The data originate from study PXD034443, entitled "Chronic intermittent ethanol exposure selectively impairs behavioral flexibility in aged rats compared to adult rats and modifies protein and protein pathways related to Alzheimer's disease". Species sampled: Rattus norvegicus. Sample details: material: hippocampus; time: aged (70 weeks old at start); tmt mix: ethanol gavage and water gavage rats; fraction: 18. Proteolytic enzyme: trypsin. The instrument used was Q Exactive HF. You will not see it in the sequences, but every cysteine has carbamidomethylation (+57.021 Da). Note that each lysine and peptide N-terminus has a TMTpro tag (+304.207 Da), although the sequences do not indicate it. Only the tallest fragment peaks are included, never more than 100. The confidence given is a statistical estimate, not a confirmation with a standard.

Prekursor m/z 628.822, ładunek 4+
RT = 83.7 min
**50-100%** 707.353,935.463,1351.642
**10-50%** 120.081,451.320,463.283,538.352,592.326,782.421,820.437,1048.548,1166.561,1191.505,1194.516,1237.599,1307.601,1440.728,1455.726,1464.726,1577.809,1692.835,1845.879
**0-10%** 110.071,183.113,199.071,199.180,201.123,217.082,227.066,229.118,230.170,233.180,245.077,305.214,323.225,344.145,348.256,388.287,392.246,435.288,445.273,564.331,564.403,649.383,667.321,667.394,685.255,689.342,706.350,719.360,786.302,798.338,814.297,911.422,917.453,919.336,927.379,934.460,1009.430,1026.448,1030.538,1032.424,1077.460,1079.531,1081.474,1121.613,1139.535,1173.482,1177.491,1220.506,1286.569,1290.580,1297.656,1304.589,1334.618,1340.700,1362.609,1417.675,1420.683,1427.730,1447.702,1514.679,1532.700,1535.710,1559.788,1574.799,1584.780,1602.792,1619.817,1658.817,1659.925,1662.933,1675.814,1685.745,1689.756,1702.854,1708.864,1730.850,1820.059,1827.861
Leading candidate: no confident match